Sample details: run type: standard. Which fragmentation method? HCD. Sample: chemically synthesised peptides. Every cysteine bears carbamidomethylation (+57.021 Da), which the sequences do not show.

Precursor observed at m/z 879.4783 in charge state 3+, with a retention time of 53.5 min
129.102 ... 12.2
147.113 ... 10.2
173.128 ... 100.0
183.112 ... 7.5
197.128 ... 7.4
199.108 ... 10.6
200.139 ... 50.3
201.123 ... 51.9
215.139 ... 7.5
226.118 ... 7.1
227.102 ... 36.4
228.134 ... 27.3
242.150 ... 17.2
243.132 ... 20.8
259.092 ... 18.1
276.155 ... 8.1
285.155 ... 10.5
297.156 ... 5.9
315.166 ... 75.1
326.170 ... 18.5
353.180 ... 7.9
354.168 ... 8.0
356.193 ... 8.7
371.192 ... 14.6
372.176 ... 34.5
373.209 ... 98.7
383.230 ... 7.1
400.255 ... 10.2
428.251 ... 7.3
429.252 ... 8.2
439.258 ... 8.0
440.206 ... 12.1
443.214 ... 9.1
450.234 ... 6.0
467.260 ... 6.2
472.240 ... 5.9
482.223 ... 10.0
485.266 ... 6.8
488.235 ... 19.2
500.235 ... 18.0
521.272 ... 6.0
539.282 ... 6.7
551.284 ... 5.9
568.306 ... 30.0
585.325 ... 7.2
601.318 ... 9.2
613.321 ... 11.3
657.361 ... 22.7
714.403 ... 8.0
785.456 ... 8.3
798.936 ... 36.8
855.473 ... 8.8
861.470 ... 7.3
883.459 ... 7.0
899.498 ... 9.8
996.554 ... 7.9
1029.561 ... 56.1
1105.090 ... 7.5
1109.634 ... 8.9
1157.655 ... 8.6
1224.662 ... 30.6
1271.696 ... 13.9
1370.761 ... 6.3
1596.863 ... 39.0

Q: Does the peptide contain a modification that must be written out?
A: Modifications to report: none.

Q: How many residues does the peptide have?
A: Peptide length = 24 residues.

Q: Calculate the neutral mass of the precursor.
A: Result 2635.413 Da; calc: (m/z − 1.00728) × 3.

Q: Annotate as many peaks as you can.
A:
173.128	a2
373.209	y3
315.166	b3
1029.561	y9
201.123	b2
200.139	int LN-CO
1596.863	y14
798.936	y14++
227.102	int PE
372.176	int LEE
568.306	int PEVNK
228.134	int LN
657.361	int PAFLLD
243.132	int LE
488.235	y4
326.170	int PEV
259.092	int EE
242.150	int IGA
371.192	int GALE
1271.696	y11
129.102	y1-H2O
199.108	int PE-CO
285.155	int NIG
147.113	y1
400.255	a4
601.318	y5
443.214	int ALEE
855.473	y15++
356.193	int NIGA
1157.655	y10
429.252	int PAFL
276.155	y2
354.168	int LEE-H2O
439.258	int LPEV
714.403	y6
1105.090	y20++
215.139	int LE-CO
183.112	b2-H2O
861.470	y7
428.251	b4
485.266	b5
539.282	b6-NH3
1370.761	y12
467.260	b5-H2O
297.156	b3-H2O

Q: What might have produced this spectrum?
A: SLNIGALEELPEVNKPAFLLDPEK
Assignment confidence: 99%

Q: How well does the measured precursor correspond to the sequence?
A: Since the calculated m/z is 879.4776, the error works out to +0.8 ppm.